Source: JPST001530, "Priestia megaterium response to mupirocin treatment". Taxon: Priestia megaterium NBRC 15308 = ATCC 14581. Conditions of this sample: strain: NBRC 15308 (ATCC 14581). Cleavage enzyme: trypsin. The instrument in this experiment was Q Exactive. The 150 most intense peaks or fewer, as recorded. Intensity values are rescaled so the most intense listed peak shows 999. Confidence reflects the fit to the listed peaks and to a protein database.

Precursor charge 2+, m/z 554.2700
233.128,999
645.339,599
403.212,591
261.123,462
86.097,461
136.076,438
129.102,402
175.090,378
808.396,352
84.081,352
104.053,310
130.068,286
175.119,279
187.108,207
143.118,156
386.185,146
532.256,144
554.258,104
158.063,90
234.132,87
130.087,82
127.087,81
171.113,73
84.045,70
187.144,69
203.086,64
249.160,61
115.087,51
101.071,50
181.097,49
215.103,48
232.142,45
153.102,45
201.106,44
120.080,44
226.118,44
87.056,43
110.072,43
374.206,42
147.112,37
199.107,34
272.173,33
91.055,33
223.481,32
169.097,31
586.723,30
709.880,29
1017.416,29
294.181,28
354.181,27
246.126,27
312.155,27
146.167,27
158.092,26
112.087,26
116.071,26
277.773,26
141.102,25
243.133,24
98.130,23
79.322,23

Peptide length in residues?
9 residues long.

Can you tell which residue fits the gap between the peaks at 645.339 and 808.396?
Taking the difference yields 163.057, in agreement with tyrosine (Y), residue mass 163.063.

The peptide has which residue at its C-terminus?
Arginine, symbol R.

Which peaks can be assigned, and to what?
y1+ +R (175.12), y3+ +PM (403.21), y4+ +E (532.26), y5+ +I (645.34), y6+ +Y (808.40), b2+ +MA (203.09), y1-NH3+ (158.09), y3-NH3+ (386.19), a2+ (175.09), internal-AP-CO (141.10), internal-AP (169.10), internal-PY-CO (233.13), internal-IE (243.13), internal-PY (261.12), internal-PYI (374.21), E-H2O immonium (84.05), L/I immonium (86.10), M immonium (104.05), R-NH3 immonium (112.09), Y immonium (136.08), internal-PY-CO 13C (234.13)

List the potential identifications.
* MAPYIEPMR [confident]

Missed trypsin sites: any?
Zero missed sites.

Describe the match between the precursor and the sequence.
The m/z should be 554.2699 in theory, so the error is +0.2 ppm.

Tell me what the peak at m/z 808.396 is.
What appears at m/z 808.396 is y6+, namely the last 6 residues (YIEPMR), charge 1+.

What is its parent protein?
2-C-methyl-D-erythritol 2,4-cyclodiphosphate synthase (ispF, A0A0B6AHS0), residues 107 to 115.